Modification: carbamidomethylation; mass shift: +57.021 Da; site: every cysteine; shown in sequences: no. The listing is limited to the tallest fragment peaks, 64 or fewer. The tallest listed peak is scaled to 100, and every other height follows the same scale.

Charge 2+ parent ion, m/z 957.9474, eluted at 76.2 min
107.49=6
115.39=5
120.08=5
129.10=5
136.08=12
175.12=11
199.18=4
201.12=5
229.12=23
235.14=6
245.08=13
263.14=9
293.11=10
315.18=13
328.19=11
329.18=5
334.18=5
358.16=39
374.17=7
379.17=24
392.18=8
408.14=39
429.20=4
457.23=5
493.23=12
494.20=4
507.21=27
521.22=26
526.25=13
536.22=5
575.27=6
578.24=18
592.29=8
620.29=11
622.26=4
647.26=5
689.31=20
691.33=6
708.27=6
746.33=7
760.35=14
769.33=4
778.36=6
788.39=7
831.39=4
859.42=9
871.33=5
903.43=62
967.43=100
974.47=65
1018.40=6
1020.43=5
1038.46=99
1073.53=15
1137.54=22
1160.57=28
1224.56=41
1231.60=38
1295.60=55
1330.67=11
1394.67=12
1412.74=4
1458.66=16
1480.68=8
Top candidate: IDEYVASVAPTFQDGM[Oxidation]R [firm, 99%]
Mods: oxidation on M16
Formula: C83H127N21O29S
Monoisotopic mass: 1913.8829 Da
Matched intensity: 84%
Residues whose order the peaks leave open: I1-D2, P10-T11, G15-M16
Fragment matches: y(1) +R (175.12), y(3) +GM[Oxidation] (379.17), y(4) +D (494.20), y(5) +Q (622.26), y(6) +F (769.33), y(8) +PT (967.43), y(9) +A (1038.46), y(10) +V (1137.54), y(11) +S (1224.56), y(12) +A (1295.60), y(13) +V (1394.67), b(2) +ID (229.12), b(3) +E (358.16), b(4) +Y (521.22), b(5) +V (620.29), b(6) +A (691.33), b(7) +S (778.36), y(3)-CH4SO (315.18), y(8)-CH4SO (903.43), y(9)-CH4SO (974.47), y(10)-CH4SO (1073.53), y(11)-CH4SO (1160.57), y(12)-CH4SO (1231.60), y(13)-CH4SO (1330.67), b(7)-H2O (760.35), b(8)-H2O (859.42), a(2) (201.12), a(4) (493.23), a(5) (592.29), int(YV-CO) (235.14), int(DE) (245.08), int(YV) (263.14), int(EY) (293.11), int(ASVA) (329.18), int(YVA) (334.18), int(EYV-H2O) (374.17), int(EYV) (392.18), int(DEY) (408.14), int(DEYV) (507.21), imm F (120.08), imm Y (136.08)

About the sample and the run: Species: Marchantia polymorpha. Recorded for this sample: run type: fraction series; material: thallus with rhizoids; pooled conditions: Tak-1, Tak-2, Mpfer-1, Mpmri-1; extract: strong cation exchange fractionation; fraction: SCX fraction 5. Protease for the digest: trypsin. Run on Q Exactive Plus, fragmented with HCD.